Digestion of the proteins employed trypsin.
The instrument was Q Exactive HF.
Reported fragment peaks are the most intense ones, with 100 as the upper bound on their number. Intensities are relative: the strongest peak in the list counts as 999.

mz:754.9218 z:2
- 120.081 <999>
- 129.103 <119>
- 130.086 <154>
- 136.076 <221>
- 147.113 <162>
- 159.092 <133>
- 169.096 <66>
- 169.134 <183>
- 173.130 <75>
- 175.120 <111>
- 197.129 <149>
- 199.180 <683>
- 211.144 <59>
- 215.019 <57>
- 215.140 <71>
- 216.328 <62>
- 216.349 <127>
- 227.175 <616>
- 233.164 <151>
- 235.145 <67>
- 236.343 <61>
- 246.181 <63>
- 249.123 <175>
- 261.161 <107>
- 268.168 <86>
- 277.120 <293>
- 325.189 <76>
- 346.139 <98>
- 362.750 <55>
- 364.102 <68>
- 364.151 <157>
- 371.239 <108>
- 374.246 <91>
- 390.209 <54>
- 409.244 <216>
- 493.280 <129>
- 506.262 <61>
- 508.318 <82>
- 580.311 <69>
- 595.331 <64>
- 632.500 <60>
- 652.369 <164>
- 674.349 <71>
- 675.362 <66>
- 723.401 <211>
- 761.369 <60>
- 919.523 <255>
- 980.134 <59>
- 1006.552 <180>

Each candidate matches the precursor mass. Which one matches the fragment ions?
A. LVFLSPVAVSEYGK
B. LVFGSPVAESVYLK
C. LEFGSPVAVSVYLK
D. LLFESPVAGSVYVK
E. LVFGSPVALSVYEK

It's D: LLFESPVAGSVYVK. Matched b and y ions: 1 for A, 1 for B, 2 for C, 10 for D and 1 for E.

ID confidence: 0.99
Fragment annotation: 120.081 = imm F, 129.103 = y(1)-H2O+, 130.086 = y(1)-NH3+, 136.076 = imm Y, 147.113 = y(1)+, 169.134 = int PV-CO, 197.129 = int PV, 199.180 = a(2)+, 227.175 = b(2)+, 233.164 = int LF-CO, 246.181 = y(2)+, 249.123 = int FE-CO, 261.161 = int LF, 268.168 = int PVA, 277.120 = int FE, 325.189 = int PVAG, 346.139 = int FES-H2O, 364.151 = int FES, 374.246 = b(3)+, 409.244 = y(3)+, 508.318 = y(4)+, 652.369 = y(6)+, 723.401 = y(7)+, 919.523 = y(9)+, 1006.552 = y(10)+